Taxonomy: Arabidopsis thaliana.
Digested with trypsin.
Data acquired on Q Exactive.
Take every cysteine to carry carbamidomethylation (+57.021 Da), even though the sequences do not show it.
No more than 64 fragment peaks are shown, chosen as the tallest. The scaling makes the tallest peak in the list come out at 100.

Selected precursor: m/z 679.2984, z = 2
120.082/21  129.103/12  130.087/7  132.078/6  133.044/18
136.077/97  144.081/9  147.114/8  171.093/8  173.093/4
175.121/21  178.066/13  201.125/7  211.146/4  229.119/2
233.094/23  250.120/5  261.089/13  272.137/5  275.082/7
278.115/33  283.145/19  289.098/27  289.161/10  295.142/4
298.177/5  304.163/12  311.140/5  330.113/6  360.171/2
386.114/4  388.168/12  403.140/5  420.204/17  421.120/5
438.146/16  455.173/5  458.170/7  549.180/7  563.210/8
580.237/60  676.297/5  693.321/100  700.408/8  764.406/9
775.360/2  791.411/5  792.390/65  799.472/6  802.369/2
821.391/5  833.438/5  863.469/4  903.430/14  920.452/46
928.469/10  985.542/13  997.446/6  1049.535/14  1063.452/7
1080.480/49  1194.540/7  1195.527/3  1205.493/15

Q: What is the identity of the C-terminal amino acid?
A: Arginine (R).

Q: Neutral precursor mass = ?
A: 1356.582 Da, which is the difference m/z − 1.00728 multiplied by 2.

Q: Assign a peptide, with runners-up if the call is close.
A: {"YNCQVLCMNR": "99%"}

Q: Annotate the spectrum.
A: 175.121: y1; 289.161: y2; 420.204: y3; 580.237: y4; 693.321: y5; 792.390: y6; 920.452: y7; 1080.480: y8; 278.115: b2; 438.146: b3; 272.137: y2-NH3; 563.210: y4-NH3; 676.297: y5-NH3; 775.360: y6-NH3; 903.430: y7-NH3; 1063.452: y8-NH3; 261.089: b2-NH3; 421.120: b3-NH3; 549.180: b4-NH3; 250.120: a2; 275.082: internal-NC; 289.098: internal-CQ; 388.168: internal-CQV; 403.140: internal-NCQ; 133.044: imm. C(cam); 136.077: imm. Y

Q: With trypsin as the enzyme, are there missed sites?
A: None present.

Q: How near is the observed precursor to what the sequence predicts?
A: Error in ppm: +6.3 (calculated m/z 679.2941).

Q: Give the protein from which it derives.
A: Glutamine-dependent NAD(+) synthetase (At1g55090, Q9C723), residues 96 to 105.